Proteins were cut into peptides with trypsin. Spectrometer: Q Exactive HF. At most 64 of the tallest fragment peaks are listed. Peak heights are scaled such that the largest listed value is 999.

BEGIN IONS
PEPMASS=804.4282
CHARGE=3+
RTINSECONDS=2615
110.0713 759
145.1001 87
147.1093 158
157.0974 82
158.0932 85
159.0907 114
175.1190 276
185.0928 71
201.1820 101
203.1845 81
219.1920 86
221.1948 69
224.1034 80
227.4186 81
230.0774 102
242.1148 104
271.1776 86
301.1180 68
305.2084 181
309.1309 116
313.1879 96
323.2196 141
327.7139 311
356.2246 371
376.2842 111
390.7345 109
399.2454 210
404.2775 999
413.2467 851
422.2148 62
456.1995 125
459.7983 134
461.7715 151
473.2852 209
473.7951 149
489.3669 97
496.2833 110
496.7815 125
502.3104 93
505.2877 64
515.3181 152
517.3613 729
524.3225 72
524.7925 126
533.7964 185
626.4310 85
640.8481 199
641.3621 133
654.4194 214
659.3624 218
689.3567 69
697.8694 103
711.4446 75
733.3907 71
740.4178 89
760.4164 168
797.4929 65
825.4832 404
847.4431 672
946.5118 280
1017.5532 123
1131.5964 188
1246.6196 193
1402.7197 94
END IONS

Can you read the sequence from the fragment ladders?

The precursor sits at m/z 804.4282 with charge 3+, so the neutral mass is 2410.263 Da.

y series | from C-terminus | start H2O + H+ (19.018):
y1 175.1190: +156.1012 = R
y? 473.2852: +298.1662 = a gap (residues unknown)
y? 659.3624: +186.0772 = W
y? 760.4164: +101.0540 = T
y? 847.4431: +87.0267 = S
y? 946.5118: +99.0687 = V
y? 1017.5532: +71.0414 = A
y? 1131.5964: +114.0432 = N
y? 1246.6196: +115.0232 = D
y? 1402.7197: +156.1001 = perhaps R, or G + V (order unknown)
Remainder from the last y ion to MH+: 1008.55 = a gap (residues unknown)

Series: b; read from: N-terminus; start: a proton (1.007):
b1 404.2775: +403.2702 = V with the terminal +304.21
b2 517.3613: +113.0838 = L/I
b3 654.4194: +137.0581 = H
b4 711.4446: +57.0252 = G
b5 825.4832: +114.0386 = N

The complement of y 1402.7197 lies 184.07 from b 825.4832: perhaps P + S (order unknown)

Putting the steps together: [+304.2054]-VLHGN(184.07 Da)(156.1001 Da)DNAVSTW(298.1662 Da)R. This is not a full sequence. Read L as L or I.

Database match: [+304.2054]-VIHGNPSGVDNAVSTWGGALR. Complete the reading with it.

PS accounts for the 184.07 gap (calc. 184.085).
GV accounts for the 156.1001 gap (calc. 156.090).
GGAL accounts for the 298.1662 gap (calc. 298.164).
Whole peptide: calculated 2410.266 Da, measured 2410.263.

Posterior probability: 0.99
Identified fragments: 175.1190 y1; 473.2852 y5; 659.3624 y6; 760.4164 y7; 847.4431 y8; 946.5118 y9; 1017.5532 y10; 1131.5964 y11; 1246.6196 y12; 1402.7197 y14; 404.2775 b1; 517.3613 b2; 654.4194 b3; 327.7139 b3++; 711.4446 b4; 356.2246 b4++; 825.4832 b5; 413.2467 b5++; 461.7715 b6++; 505.2877 b7++; 533.7964 b8++; 640.8481 b10++; 697.8694 b11++; 733.3907 b12++; 158.0932 y1-NH3; 271.1776 y2-NH3; 496.2833 b7-H2O++; 496.7815 b7-NH3++; 524.7925 b8-H2O++; 689.3567 b11-NH3++; 376.2842 a1; 489.3669 a2; 626.4310 a3; 797.4929 a5; 157.0974 internal GV; 185.0928 internal PS; 224.1034 internal PSG-H2O; 230.0774 internal DN; 242.1148 internal PSG; 309.1309 internal HGN; 422.2148 internal IHGN; 110.0713 H immonium; 159.0907 W immonium